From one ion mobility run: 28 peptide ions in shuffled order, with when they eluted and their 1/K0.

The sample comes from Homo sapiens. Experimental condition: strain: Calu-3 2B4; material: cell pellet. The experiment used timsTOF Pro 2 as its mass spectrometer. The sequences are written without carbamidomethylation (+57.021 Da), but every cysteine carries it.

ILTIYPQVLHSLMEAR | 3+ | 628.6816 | 48.8 min | 0.934
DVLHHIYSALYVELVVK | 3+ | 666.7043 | 50.8 min | 0.946
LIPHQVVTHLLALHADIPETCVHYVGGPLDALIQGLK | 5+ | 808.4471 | 51.2 min | 1.063
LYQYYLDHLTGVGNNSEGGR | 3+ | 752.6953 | 38.1 min | 1.018
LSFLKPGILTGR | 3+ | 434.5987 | 38.4 min | 0.817
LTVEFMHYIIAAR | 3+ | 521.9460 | 45.2 min | 0.809
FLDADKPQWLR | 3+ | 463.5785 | 36.2 min | 0.840
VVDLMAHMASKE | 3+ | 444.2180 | 27.8 min | 0.767
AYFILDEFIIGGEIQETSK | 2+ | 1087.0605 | 54.6 min | 1.239
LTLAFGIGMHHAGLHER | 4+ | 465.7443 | 31.2 min | 0.798
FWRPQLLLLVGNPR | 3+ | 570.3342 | 47.0 min | 0.876
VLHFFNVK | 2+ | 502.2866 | 30.0 min | 0.867
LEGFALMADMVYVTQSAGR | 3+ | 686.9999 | 53.7 min | 0.944
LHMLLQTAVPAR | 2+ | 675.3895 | 31.8 min | 0.966
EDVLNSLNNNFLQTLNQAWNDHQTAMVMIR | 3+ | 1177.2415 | 55.0 min | 1.128
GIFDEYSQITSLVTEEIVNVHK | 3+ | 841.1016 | 56.2 min | 1.083
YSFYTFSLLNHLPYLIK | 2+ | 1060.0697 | 53.0 min | 1.329
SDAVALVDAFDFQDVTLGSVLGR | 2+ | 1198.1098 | 56.4 min | 1.327
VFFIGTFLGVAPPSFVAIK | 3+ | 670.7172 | 57.3 min | 0.988
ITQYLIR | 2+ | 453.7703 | 26.4 min | 0.803
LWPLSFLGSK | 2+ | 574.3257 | 50.3 min | 0.885
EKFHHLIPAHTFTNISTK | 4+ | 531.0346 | 24.2 min | 0.855
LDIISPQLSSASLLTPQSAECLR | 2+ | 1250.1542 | 49.4 min | 1.341
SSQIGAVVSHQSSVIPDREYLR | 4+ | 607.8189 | 33.1 min | 0.919
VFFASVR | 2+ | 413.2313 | 28.9 min | 0.793
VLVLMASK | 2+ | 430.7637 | 28.7 min | 0.794
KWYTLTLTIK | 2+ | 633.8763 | 38.7 min | 0.950
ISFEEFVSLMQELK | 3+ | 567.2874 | 56.7 min | 0.861